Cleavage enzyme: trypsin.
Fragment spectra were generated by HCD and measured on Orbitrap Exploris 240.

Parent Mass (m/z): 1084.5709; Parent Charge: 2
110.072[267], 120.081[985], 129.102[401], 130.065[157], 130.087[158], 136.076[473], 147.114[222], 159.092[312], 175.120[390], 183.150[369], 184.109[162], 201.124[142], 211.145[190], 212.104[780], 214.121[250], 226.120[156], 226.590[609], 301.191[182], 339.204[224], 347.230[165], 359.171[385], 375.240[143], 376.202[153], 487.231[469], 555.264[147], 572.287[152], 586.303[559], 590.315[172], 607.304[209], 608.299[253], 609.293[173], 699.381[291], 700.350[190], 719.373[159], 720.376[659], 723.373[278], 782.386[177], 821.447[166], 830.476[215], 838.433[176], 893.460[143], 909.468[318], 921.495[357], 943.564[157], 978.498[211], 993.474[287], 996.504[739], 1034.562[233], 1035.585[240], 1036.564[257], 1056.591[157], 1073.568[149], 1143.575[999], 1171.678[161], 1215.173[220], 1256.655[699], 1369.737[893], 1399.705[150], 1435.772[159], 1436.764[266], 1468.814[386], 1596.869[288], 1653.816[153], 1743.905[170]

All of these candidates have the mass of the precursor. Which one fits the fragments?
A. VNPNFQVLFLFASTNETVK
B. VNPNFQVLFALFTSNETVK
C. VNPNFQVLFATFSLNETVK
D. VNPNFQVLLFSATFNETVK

D, which is VNPNFQVLLFSATFNETVK. How many b and y ions does each candidate match? 12 for A, 11 for B, 11 for C and 14 for D.

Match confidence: high
Fragment annotation:
ion	m/z
y(1)	147.11
y(3)	347.23
y(5)	590.32
y(7)	838.43
y(8)	909.47
y(9)	996.50
y(10)	1143.58
y(11)	1256.66
y(12)	1369.74
y(13)	1468.81
y(14)	1596.87
b(2)	214.12
b(5)	572.29
b(6)	700.35
y(1)-H2O	129.10
y(1)-NH3	130.09
y(6)-H2O	719.37
y(9)-H2O	978.50
b(5)-NH3	555.26
b(7)-NH3	782.39
internal-PNF	359.17
internal-PNFQ	487.23
internal-PNFQV	586.30
internal-PNFQVL	699.38
Imm-F	120.08